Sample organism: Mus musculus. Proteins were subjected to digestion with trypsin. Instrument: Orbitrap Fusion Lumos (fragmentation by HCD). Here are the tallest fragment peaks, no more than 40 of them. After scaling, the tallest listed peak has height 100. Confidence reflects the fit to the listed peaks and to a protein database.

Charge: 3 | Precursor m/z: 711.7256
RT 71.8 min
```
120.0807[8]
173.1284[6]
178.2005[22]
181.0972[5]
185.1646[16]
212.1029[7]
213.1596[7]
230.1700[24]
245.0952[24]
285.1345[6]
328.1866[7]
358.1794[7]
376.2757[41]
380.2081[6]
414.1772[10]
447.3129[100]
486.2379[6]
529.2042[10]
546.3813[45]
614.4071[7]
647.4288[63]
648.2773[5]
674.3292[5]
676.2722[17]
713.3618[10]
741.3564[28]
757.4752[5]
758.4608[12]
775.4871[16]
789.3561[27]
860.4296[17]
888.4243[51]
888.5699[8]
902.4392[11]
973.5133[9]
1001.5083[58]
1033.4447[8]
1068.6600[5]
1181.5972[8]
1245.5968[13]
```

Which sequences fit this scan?
VLDFEHFLPM(ox)LQTVAK(tmt) (fairly confident)

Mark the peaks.
- y1, 376.2757
- y2, 447.3129
- y3, 546.3813
- y4, 647.4288
- y5, 775.4871
- y6, 888.5699
- b2, 213.1596
- b3, 328.1866
- b6, 741.3564
- b7, 888.4243
- b8, 1001.5083
- b10, 1245.5968
- y5-H2O, 757.4752
- y5-NH3, 758.4608
- y8-CH4SO, 1068.6600
- b10-CH4SO, 1181.5972
- a2, 185.1646
- a6, 713.3618
- a7, 860.4296
- a8, 973.5133
- internal PM(ox), 245.0952
- internal HF, 285.1345
- internal LPM(ox), 358.1794
- internal FEH, 414.1772
- internal PM(ox)LQ, 486.2379
- internal DFEH, 529.2042
- F immonium, 120.0807
- intact tag, 230.1700

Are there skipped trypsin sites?
There are none.

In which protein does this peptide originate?
Myosin light polypeptide 6 (Myl6, Q60605), residues 64 to 79.

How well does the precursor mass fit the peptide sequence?
The m/z should be 711.7254 in theory, so the error is +0.3 ppm.